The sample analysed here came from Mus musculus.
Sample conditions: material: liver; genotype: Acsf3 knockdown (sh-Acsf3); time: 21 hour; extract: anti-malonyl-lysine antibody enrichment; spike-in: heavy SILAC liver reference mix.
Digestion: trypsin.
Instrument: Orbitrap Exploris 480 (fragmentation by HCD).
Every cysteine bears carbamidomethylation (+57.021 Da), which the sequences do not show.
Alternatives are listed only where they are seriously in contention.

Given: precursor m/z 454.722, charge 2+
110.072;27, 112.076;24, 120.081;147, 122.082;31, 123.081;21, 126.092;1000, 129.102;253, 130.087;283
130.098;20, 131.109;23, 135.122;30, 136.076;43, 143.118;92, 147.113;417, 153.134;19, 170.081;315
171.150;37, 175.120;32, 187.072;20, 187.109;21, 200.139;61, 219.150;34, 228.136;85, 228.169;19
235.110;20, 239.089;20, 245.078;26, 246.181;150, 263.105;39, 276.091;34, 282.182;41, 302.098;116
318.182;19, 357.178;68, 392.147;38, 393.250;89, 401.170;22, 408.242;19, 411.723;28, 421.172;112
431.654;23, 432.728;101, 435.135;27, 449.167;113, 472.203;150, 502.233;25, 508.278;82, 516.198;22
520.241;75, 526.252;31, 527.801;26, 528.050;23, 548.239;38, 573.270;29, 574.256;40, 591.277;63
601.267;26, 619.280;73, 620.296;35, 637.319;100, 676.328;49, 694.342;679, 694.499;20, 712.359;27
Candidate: K[Malonyl]GEDFVK
Reliability: firm
Modified residues: malonylation on K1; Intensity explained: 46%; Backbone bonds with an ion: 6 of 6; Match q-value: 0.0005; Source protein: Malate dehydrogenase, mitochondrial (Mdh2, P08249); Residues: 329-335; Protein's organism: Mus musculus; Precursor neutral mass: 907.429 Da; Residues whose order the peaks leave open: none
Explained peaks:
110.072;27 <?>, 112.076;24 <?>, 120.081;147 <immonium F>, 122.082;31 <?>, 123.081;21 <?>, 126.092;1000 <?>, 129.102;253 <y1-H2O>, 130.087;283 <y1-NH3>
130.098;20 <?>, 131.109;23 <?>, 135.122;30 <?>, 136.076;43 <?>, 143.118;92 <?>, 147.113;417 <y1>, 153.134;19 <?>, 170.081;315 <?>
171.150;37 <?>, 175.120;32 <?>, 187.072;20 <?>, 187.109;21 <a1>, 200.139;61 <?>, 219.150;34 <?>, 228.136;85 <?>, 228.169;19 <y2-H2O>
235.110;20 <?>, 239.089;20 <?>, 245.078;26 <?>, 246.181;150 <y2>, 263.105;39 <?>, 276.091;34 <?>, 282.182;41 <?>, 302.098;116 <GED internal>
318.182;19 <?>, 357.178;68 <?>, 392.147;38 <EDF internal>, 393.250;89 <y3>, 401.170;22 <b3>, 408.242;19 <?>, 411.723;28 <?>, 421.172;112 <?>
431.654;23 <?>, 432.728;101 <?>, 435.135;27 <?>, 449.167;113 <GEDF internal>, 472.203;150 <?>, 502.233;25 <?>, 508.278;82 <y4>, 516.198;22 <b4>
520.241;75 <?>, 526.252;31 <?>, 527.801;26 <?>, 528.050;23 <?>, 548.239;38 <?>, 573.270;29 <?>, 574.256;40 <?>, 591.277;63 <?>
601.267;26 <?>, 619.280;73 <?>, 620.296;35 <y5-NH3>, 637.319;100 <y5>, 676.328;49 <y6-H2O>, 694.342;679 <y6>, 694.499;20 <?>, 712.359;27 <?>